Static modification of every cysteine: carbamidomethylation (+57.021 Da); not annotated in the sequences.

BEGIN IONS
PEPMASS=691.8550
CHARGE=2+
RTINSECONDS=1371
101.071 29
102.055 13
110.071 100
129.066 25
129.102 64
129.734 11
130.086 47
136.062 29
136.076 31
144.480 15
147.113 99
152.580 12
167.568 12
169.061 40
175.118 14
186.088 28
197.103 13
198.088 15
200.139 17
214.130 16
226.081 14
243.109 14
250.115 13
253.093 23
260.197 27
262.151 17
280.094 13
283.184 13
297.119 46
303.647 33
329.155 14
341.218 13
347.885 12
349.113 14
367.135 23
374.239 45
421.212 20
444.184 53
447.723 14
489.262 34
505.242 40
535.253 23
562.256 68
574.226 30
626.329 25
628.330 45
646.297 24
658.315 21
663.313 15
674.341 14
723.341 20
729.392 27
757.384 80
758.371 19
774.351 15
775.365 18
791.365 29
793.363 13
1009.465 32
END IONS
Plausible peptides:
  GRDDITVHDNIK, high
Mods: none; Molecular formula: C57H95N19O21; Monoisotopic mass: 1381.6950 Da; Protein: Glycoprotein endo-alpha-1,2-mannosidase-like protein (MANEAL, Q5VSG8); Taxon: Homo sapiens; Residues the ladder does not order: G1-R2, I5-T6
Interpreted peaks: 110.07 (imm(H)); 129.10 (y1-H2O+); 130.09 (y1-NH3+); 147.11 (y1+); 197.10 (b2-NH3+); 214.13 (b2+); 253.09 (int(HD)); 260.20 (y2+); 329.16 (b3+); 367.14 (int(HDN)); 374.24 (y3+); 444.18 (b4+); 447.72 (b8++); 489.26 (y4+); 505.24 (b9++); 562.26 (b10++); 626.33 (y5+); 658.32 (b6+); 729.39 (a7+); 757.38 (b7+); 1009.47 (b9+)

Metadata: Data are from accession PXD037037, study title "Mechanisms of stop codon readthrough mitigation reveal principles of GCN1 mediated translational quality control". Species listed for the study: Caenorhabditis elegans and Homo sapiens. Digestion: trypsin. MS2 spectra: HCD, acquired on Q Exactive HF.